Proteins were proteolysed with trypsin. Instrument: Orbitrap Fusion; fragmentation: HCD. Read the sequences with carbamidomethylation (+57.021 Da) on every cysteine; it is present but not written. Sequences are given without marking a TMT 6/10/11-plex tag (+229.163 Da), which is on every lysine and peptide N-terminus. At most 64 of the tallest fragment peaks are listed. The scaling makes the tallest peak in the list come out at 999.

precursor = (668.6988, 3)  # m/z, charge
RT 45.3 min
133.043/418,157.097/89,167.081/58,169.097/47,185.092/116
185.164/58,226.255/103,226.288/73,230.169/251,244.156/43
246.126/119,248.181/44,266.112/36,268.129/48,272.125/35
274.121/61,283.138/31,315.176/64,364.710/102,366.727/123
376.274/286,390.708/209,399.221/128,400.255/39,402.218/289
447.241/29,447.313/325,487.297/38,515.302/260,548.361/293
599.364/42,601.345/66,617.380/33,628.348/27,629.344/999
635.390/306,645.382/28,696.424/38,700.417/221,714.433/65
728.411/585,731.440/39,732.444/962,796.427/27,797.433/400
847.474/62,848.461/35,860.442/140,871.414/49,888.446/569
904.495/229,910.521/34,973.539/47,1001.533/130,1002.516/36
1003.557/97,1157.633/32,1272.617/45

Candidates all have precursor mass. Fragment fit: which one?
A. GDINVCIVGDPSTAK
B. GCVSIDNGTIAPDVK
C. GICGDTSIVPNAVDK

A: GDINVCIVGDPSTAK. Ion matches (b and y): 16 for A, 2 for B and 1 for C.

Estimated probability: 0.99
Annotation:
ion	m/z
y1	376.27
y2	447.31
y3	548.36
y4	635.39
y5	732.44
y5^2	366.73
y6	847.47
y7	904.50
y8	1003.56
b2	402.22
b3	515.30
b4	629.34
b5	728.41
b6	888.45
b7	1001.53
b9	1157.63
y4-H2O	617.38
y5-H2O	714.43
b6-NH3	871.41
a5	700.42
a7	973.54
int. VG	157.10
int. PS-H2O	167.08
int. PS	185.09
int. CI-CO	246.13
int. VGD	272.13
int. CI	274.12
Imm-C(cam)	133.04
intact tag	230.17